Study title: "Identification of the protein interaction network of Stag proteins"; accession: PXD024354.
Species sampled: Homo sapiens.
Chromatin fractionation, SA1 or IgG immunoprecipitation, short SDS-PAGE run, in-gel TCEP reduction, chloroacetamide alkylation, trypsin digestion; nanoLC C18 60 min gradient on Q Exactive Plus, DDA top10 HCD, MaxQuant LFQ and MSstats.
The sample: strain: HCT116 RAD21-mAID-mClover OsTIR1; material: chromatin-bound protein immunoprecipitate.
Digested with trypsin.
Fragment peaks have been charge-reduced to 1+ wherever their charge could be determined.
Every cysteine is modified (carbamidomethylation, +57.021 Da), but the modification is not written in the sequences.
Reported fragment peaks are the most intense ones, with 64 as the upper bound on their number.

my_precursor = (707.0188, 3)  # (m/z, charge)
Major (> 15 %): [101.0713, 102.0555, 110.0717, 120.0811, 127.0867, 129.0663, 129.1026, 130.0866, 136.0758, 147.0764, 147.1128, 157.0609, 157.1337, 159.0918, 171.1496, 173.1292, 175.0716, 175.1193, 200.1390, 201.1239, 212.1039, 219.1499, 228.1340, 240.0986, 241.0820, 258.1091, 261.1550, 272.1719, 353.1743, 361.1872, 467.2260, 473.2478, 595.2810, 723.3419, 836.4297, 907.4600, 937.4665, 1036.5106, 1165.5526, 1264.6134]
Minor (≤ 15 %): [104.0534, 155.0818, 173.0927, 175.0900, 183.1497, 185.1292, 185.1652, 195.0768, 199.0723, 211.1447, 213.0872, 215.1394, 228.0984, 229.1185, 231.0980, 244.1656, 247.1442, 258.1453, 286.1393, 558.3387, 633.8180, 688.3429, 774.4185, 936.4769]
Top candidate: EQLNNQKVEEAIQQYER, near certain
PTMs: none
Precursor mass error: +0.2 ppm
Matched intensity: 40%
Backbone bonds with an ion: 10 of 16
Taxon: Homo sapiens
Observed mass: 2118.035 Da
Peak labels: 175.1193 (y1+), 467.2260 (y3+), 595.2810 (y4+), 723.3419 (y5+), 836.4297 (y6+), 907.4600 (y7+), 1036.5106 (y8+), 1165.5526 (y9+), 1264.6134 (y10+), 258.1091 (b2+), 353.1743 (y5-H2O++), 688.3429 (y11-NH3++), 240.0986 (b2-H2O+), 241.0820 (b2-NH3+), 937.4665 (b8-NH3+), 102.0555 (a1+), 101.0713 (imm(Q)), 136.0758 (imm(Y))